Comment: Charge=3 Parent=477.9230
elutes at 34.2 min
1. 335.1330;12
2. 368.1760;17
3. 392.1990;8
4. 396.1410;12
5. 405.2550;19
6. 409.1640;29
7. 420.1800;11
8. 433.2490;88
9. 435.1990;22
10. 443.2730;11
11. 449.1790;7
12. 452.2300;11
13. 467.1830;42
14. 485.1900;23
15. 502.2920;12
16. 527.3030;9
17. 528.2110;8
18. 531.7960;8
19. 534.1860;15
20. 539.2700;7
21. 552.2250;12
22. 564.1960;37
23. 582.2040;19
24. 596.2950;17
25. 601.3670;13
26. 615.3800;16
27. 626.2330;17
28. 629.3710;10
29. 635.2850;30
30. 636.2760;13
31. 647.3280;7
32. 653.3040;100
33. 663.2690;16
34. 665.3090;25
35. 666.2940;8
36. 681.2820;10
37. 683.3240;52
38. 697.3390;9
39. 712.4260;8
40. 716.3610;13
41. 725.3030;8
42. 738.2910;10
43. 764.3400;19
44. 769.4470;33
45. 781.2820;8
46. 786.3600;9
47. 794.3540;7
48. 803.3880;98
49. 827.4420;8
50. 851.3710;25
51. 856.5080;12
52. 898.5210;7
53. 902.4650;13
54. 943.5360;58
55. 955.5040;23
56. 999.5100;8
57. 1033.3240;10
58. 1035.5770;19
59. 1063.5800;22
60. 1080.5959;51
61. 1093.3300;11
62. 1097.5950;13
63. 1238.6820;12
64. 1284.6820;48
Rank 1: RLYPVSARHWF
Match probability: 0.99
Molecular formula: C69H98N20O14
Theoretical neutral mass: 1430.7571 Da
Error: -7.0 ppm
Share of listed intensity explained: 31%
Bond coverage: 6 of 10
Source protein: V-type proton ATPase subunit S1 (ATP6AP1, Q15904)
Protein positions: 330-340
Taxon: Homo sapiens
Neutral mass: 1430.747 Da
Peak assignments: y6 803.39; b3 433.25; b8 943.54; b9 1080.60; b9-NH3 1063.58; a3 405.26; y5 716.36; y7 902.47; internal SARH 452.23; b5 629.37; y6-NH3 786.36; b9-H2O++ 531.80; y8 999.51
Probably mixed in: GEGPLDVRL (2+), giving y4 502.29; y5 615.38; y6 712.43; y7 769.45

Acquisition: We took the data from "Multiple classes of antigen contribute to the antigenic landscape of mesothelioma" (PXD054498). Biological source: Homo sapiens. Protease: none. The measurements were made on Bruker Daltonics timsTOF series.